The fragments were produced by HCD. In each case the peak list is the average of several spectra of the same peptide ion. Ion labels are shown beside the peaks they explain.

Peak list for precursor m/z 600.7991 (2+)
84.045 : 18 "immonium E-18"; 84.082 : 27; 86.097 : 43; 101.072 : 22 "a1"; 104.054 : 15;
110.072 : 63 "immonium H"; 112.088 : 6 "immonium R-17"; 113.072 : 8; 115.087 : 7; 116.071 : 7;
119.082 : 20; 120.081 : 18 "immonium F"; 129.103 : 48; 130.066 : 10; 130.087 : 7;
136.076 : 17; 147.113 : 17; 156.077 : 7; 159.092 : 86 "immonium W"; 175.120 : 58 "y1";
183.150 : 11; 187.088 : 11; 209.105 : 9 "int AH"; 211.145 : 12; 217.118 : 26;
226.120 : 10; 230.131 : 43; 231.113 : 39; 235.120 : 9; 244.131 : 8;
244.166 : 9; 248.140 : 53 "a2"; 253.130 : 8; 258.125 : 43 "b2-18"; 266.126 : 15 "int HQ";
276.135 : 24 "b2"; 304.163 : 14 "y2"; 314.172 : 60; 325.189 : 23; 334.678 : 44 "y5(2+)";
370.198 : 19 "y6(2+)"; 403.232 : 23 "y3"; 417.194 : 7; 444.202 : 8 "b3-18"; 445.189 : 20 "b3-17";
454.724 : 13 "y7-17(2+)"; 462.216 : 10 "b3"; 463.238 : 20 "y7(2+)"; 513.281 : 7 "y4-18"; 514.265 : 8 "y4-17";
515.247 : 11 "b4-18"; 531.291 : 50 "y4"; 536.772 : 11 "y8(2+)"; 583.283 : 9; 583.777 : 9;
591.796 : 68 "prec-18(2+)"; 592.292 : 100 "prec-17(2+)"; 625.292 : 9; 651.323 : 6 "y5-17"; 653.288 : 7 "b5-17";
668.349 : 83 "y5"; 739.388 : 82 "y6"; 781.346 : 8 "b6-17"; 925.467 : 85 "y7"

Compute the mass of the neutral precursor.
From (m/z − 1.00728) × 2 we get 1199.584 Da.

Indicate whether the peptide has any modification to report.
No, nothing to report.

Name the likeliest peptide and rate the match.
QFWAHQVER
Estimated confidence: 0.99

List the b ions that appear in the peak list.
b2 and b3.

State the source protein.
Malate:quinone oxidoreductase (mqo, P33940), residues 117 to 125.

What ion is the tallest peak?
The signal at m/z 592.292 corresponds to prec-17(2+), namely the whole peptide after loss of ammonia.

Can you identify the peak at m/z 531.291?
The identity of the m/z 531.291 peak is y4: the last 4 residues (QVER), charge 1+.